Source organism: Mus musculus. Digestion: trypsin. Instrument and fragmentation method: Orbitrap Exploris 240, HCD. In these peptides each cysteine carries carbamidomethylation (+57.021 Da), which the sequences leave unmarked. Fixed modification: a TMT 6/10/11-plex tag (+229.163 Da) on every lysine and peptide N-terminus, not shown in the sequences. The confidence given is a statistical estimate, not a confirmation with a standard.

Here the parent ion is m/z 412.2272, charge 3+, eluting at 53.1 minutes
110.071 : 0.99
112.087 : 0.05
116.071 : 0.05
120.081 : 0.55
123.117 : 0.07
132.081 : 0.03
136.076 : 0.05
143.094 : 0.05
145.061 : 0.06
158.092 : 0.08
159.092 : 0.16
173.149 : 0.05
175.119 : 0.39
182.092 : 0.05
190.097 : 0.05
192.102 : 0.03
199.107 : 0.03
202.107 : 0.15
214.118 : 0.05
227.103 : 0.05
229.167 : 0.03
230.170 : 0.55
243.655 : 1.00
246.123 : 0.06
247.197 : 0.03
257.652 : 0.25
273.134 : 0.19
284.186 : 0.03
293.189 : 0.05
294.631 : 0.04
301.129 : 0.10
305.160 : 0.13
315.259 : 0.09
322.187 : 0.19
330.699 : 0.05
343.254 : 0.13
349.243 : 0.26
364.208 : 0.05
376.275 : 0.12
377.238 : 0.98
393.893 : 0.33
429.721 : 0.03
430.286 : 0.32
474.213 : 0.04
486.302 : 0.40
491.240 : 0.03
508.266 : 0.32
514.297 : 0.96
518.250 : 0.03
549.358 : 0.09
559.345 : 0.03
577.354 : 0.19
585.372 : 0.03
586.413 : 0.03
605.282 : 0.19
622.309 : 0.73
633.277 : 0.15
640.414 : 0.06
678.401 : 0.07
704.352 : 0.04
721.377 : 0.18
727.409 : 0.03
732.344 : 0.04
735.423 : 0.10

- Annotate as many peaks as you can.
  110.07 -> immonium H | 112.09 -> immonium R-NH3 | 120.08 -> immonium F | 158.09 -> y1-NH3 | 159.09 -> immonium W | 175.12 -> y1 | 214.12 -> int VN | 230.17 -> tag ion | 246.12 -> y3-NH3²⁺ | 257.65 -> b2²⁺ | 273.13 -> int NW-CO | 301.13 -> int NW | 305.16 -> y2-NH3 | 322.19 -> y2 | 349.24 -> a1 | 364.21 -> b4²⁺ | 377.24 -> b1 | 429.72 -> y6²⁺ | 486.30 -> a2 | 491.24 -> y3-NH3 | 508.27 -> y3 | 514.30 -> b2 | 585.37 -> a3 | 605.28 -> y4-NH3 | 622.31 -> y4 | 704.35 -> y5-NH3 | 721.38 -> y5 | 727.41 -> b4

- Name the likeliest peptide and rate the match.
  FHVNWFR
Probability correct: 0.99

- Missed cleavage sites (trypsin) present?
  Count: 0.

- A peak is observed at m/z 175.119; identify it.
  It is y1 at m/z 175.119: the last residue (R), charge 1+.